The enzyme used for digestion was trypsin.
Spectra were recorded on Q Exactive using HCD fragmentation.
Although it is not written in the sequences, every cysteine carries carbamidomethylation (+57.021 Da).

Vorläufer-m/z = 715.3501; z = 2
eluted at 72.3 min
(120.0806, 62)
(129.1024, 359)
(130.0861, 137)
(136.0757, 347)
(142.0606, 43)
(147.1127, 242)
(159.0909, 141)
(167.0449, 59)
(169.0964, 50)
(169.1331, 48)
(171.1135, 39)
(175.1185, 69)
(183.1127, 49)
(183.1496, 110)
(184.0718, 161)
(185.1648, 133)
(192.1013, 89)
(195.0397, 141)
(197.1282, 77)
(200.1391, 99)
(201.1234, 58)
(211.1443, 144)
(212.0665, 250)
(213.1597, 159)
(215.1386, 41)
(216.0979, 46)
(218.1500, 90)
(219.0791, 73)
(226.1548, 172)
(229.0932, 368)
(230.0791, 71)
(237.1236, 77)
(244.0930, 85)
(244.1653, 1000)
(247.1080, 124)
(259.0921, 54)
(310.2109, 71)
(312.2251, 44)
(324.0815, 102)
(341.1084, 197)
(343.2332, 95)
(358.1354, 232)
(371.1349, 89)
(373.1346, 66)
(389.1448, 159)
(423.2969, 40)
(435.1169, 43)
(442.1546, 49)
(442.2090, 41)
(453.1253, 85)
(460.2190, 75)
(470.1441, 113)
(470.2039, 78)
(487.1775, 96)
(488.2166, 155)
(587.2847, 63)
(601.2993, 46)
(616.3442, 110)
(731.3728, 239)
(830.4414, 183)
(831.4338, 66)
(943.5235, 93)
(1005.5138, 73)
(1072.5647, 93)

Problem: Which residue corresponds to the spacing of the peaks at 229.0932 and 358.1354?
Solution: Gap 129.0422: glutamate (E), residue mass 129.0426.

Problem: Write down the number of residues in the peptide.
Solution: It has 12 residues.

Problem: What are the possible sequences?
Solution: NNEELVN(+0.98)SWVPK
Chance of being right: 99%

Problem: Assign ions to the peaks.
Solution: 129.1024 -> y1-H2O; 130.0861 -> y1-NH3; 147.1127 -> y1; 159.0909 -> Imm-W; 169.1331 -> internal-VP-CO; 185.1648 -> internal-LV-CO; 197.1282 -> internal-VP; 212.0665 -> b2-NH3; 213.1597 -> internal-LV; 216.0979 -> internal-NE-CO; 226.1548 -> y2-H2O; 229.0932 -> b2; 244.0930 -> internal-NE; 244.1653 -> y2; 259.0921 -> internal-EE; 341.1084 -> b3-NH3; 343.2332 -> y3; 358.1354 -> b3; 371.1349 -> internal-N(+0.98)SW-H2O; 373.1346 -> internal-NEE; 389.1448 -> internal-N(+0.98)SW; 487.1775 -> b4; 488.2166 -> internal-VN(+0.98)SW; 616.3442 -> y5; 731.3728 -> y6; 830.4414 -> y7; 943.5235 -> y8; 1072.5647 -> y9

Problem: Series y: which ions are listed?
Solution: y1, y2, y3, y5, y6, y7, y8 and y9.

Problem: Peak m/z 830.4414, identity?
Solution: m/z 830.4414 represents y7, namely the last 7 residues (VNSWVPK), charge 1+.